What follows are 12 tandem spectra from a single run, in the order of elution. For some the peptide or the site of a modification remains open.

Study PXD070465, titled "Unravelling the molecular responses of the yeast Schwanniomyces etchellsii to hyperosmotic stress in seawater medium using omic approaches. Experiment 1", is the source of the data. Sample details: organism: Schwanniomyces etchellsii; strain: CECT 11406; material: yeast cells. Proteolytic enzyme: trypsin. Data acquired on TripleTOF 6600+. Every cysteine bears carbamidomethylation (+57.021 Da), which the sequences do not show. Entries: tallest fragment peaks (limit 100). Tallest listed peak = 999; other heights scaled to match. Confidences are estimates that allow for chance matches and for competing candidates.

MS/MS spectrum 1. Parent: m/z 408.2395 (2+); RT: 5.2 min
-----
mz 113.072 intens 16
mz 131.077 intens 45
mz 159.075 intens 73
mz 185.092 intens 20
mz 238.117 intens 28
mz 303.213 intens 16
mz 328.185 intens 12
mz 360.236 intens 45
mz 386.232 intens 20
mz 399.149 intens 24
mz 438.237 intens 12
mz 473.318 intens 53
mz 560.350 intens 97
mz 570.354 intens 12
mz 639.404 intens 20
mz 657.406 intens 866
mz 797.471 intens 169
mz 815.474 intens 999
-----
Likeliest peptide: GTPSLGKR (95%)
Marked peaks:
- b2, 159.075
- int(PS), 185.092
- b3-H2O, 238.117
- y2, 303.213
- y3, 360.236
- b5-H2O, 438.237
- y4, 473.318
- y5, 560.350
- y6-H2O, 639.404
- y6, 657.406
- parent, 815.474

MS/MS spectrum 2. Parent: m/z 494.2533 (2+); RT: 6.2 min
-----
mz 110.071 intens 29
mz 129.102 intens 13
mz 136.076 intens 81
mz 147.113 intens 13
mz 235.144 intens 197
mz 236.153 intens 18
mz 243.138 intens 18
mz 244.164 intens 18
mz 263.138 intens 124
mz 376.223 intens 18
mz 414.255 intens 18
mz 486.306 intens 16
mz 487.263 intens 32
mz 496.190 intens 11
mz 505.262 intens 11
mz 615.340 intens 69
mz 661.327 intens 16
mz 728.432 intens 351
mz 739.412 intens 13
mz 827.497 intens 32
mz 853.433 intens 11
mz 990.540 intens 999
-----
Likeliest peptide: not identified

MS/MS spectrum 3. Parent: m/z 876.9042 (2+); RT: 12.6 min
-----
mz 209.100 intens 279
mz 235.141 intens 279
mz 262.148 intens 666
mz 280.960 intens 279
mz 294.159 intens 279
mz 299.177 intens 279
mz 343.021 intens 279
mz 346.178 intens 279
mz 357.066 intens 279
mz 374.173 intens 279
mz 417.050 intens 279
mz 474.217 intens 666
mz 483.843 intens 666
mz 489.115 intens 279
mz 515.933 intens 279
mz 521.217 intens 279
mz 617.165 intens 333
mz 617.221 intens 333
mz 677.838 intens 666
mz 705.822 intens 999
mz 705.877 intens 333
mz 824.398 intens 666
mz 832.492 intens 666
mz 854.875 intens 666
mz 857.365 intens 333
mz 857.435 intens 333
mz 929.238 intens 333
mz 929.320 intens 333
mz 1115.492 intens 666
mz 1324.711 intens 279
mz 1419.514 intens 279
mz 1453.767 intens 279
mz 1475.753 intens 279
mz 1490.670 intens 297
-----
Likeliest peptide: no reliable match

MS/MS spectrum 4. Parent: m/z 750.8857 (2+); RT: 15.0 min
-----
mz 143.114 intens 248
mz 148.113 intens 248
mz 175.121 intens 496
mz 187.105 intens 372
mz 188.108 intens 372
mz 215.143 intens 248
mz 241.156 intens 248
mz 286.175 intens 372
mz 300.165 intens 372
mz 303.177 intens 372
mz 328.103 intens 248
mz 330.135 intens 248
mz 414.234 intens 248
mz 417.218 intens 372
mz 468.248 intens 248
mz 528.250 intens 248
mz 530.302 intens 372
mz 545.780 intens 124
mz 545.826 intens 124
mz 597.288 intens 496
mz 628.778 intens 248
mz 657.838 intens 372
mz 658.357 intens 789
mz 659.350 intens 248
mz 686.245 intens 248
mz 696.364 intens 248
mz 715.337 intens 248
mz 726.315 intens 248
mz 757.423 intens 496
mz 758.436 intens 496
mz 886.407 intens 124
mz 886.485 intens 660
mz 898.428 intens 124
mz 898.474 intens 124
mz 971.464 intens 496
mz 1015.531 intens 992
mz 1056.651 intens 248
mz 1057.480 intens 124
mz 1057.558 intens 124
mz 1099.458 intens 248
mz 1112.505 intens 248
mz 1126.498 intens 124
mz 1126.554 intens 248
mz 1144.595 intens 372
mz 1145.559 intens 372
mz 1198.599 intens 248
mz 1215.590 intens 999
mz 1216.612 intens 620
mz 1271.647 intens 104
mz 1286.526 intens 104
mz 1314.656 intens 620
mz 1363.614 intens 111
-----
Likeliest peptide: no confident match

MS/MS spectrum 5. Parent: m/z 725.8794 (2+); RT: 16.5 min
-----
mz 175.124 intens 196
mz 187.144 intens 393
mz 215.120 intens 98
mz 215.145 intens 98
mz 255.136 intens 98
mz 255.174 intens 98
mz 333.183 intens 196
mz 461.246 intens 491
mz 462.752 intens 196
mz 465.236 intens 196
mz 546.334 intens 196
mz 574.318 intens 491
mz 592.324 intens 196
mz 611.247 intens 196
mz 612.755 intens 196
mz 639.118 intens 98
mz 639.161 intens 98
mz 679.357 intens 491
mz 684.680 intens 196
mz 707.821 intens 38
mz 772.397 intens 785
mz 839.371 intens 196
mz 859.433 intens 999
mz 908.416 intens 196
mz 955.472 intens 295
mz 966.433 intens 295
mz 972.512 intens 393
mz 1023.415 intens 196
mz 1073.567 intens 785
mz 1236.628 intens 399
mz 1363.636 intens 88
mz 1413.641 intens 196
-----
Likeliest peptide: unknown

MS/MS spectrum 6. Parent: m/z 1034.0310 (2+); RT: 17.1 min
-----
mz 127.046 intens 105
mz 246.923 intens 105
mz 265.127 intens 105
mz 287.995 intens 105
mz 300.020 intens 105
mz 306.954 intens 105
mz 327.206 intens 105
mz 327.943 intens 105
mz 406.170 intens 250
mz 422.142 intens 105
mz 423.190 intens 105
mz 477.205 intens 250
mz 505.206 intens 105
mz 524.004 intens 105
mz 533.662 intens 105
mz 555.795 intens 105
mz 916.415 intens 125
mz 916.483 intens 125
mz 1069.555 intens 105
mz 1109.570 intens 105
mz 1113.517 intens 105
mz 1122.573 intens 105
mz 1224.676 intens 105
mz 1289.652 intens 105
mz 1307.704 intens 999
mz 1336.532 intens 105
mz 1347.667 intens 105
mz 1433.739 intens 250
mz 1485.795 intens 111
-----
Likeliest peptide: NQYAPSVPTPSVQQPQTPK (60%)
Marked peaks:
- y3-H2O, 327.206
- b3, 406.170
- b4, 477.205
- y12, 1307.704

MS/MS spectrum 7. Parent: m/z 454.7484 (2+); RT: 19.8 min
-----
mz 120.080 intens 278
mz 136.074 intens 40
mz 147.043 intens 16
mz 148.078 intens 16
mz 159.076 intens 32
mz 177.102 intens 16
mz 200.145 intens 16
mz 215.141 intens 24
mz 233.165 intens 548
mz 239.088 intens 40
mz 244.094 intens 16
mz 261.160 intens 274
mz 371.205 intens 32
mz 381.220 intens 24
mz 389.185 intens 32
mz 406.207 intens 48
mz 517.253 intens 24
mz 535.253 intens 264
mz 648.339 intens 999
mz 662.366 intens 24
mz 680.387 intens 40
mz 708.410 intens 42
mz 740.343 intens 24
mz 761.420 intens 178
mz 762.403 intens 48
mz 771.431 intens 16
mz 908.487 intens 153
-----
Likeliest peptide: FLIEQMK (80%)
Marked peaks:
- F immonium, 120.080
- a2, 233.165
- b2, 261.160
- y3-NH3, 389.185
- y3, 406.207
- y4, 535.253
- y5, 648.339
- y6, 761.420
- parent, 908.487

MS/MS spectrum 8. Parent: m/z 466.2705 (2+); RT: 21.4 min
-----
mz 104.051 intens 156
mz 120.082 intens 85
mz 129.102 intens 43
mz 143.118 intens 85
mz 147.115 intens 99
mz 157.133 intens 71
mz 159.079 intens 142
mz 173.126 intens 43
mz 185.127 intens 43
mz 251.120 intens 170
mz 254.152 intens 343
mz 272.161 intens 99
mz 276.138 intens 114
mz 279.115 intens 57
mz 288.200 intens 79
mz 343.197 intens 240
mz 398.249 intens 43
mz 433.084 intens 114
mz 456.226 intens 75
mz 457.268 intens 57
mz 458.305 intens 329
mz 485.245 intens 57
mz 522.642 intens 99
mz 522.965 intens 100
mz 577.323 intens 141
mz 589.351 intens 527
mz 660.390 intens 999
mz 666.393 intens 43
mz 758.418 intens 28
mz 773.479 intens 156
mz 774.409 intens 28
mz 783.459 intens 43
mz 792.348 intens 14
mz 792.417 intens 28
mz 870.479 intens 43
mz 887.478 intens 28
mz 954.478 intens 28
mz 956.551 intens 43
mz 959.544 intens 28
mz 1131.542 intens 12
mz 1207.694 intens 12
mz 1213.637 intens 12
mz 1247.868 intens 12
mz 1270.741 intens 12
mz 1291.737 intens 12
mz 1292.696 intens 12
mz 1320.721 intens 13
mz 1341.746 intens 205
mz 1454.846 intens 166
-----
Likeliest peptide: ASLAMAVLR (60%)
Marked peaks:
- M immonium, 104.051
- int(LA-CO), 157.133
- b2, 159.079
- int(LA), 185.127
- b3-H2O, 254.152
- b3, 272.161
- y2, 288.200
- b4, 343.197
- b5-H2O, 456.226
- parent-H2O^2, 457.268
- y4, 458.305
- y5, 589.351
- y6, 660.390
- y7, 773.479

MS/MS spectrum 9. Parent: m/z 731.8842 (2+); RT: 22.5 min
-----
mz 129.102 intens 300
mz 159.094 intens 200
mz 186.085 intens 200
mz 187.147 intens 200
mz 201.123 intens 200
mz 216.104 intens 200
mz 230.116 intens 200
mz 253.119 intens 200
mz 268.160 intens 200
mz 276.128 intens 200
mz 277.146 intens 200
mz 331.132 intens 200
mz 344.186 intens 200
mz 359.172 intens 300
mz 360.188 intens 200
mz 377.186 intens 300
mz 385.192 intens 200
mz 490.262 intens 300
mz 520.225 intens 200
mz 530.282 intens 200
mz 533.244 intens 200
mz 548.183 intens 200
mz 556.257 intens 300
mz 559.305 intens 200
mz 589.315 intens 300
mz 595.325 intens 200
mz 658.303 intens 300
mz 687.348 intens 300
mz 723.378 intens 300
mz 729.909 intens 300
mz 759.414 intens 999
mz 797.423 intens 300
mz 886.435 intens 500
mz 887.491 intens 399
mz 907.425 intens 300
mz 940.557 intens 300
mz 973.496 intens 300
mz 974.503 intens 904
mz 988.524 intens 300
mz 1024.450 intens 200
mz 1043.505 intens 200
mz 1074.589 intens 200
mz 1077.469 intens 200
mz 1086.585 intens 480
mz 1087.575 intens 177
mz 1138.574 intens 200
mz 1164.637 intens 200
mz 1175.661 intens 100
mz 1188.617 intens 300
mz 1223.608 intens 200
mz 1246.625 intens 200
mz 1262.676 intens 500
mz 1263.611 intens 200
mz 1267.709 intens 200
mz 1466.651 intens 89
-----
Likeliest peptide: no confident match

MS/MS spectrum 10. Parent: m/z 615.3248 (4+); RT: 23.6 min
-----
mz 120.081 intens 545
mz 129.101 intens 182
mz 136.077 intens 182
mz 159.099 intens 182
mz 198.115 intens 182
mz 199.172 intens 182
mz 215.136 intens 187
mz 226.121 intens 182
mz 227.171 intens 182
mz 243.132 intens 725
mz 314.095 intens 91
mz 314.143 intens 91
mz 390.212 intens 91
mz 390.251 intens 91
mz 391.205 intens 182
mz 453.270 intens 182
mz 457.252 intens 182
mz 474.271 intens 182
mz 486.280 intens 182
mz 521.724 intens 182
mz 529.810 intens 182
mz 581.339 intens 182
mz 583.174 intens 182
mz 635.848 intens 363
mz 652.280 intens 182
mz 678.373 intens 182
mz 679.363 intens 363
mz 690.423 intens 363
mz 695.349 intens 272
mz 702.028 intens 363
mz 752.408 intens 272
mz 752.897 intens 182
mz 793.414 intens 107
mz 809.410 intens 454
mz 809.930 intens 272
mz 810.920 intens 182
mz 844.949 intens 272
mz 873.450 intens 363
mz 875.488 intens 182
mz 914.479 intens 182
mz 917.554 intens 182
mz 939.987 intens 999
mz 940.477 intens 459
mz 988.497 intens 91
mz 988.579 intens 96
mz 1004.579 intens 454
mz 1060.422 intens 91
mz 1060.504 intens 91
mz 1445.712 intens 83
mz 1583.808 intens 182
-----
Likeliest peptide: IEIPQPYNFSPDEKRQILDR (55%)
Marked peaks:
- F immonium, 120.081
- Y immonium, 136.077
- a2, 215.136
- b2, 243.132
- b4, 453.270
- b5, 581.339
- b6, 678.373
- y12^2, 752.408
- y13^2, 809.410

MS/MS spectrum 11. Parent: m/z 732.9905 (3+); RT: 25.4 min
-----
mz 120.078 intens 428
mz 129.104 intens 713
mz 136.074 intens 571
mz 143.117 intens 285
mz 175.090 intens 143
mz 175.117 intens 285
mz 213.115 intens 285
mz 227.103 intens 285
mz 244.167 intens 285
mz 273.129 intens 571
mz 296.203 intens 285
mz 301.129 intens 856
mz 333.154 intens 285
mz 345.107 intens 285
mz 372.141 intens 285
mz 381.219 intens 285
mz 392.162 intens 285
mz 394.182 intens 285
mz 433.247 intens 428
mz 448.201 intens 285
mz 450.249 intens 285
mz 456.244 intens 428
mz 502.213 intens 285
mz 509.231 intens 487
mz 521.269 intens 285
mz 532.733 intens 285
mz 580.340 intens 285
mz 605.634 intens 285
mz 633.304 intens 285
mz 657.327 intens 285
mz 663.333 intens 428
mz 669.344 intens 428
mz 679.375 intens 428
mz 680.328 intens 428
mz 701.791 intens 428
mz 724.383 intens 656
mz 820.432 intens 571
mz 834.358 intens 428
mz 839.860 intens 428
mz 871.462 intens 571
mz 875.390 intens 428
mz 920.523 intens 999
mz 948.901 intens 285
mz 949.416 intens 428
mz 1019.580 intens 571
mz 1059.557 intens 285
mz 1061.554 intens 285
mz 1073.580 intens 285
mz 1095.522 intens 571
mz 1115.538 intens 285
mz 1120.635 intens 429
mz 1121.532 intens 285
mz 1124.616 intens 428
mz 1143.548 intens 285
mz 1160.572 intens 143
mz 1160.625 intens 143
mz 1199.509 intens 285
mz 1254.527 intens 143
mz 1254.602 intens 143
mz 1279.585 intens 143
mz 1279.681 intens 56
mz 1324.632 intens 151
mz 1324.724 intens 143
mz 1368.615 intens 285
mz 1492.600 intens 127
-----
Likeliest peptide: NWFAFYNCGPESGASQPHK (90%)
Marked peaks:
- F immonium, 120.078
- y1-H2O, 129.104
- Y immonium, 136.074
- b2, 301.129
- y3, 381.219
- b3, 448.201
- b4-NH3, 502.213
- y7, 724.383
- y15^2, 839.860
- y16^2, 875.390
- y13, 1368.615

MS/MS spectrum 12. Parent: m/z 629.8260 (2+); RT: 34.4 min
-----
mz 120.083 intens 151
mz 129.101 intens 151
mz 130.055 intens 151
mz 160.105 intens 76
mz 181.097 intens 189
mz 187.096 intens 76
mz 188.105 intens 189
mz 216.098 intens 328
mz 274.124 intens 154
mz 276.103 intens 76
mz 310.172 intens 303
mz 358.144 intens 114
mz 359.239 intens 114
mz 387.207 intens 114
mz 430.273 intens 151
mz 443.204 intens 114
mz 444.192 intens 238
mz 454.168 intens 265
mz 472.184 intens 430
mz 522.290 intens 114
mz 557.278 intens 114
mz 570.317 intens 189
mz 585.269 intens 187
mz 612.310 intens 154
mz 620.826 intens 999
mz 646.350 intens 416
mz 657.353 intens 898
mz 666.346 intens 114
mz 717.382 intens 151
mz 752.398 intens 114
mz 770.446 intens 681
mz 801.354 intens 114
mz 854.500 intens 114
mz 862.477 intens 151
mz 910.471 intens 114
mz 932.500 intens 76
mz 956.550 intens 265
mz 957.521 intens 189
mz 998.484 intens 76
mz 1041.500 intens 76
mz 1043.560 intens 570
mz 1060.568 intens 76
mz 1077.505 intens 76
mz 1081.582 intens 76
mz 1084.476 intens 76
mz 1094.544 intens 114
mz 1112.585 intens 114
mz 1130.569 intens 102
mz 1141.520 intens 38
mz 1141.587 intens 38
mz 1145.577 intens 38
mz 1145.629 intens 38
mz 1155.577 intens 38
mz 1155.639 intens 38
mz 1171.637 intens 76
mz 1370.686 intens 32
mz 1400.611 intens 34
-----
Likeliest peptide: QSSWLSFLYK (55%)
Marked peaks:
- F immonium, 120.083
- y1-H2O, 129.101
- a2, 188.105
- b2, 216.098
- y2, 310.172
- b4-NH3, 472.184
- y8^2, 522.290
- y9-NH3^2, 557.278
- b5-NH3, 585.269
- parent-H2O^2, 620.826
- y5, 657.353
- y6, 770.446
- y8, 1043.560
- b9-H2O, 1094.544
- y9-H2O, 1112.585
- y9, 1130.569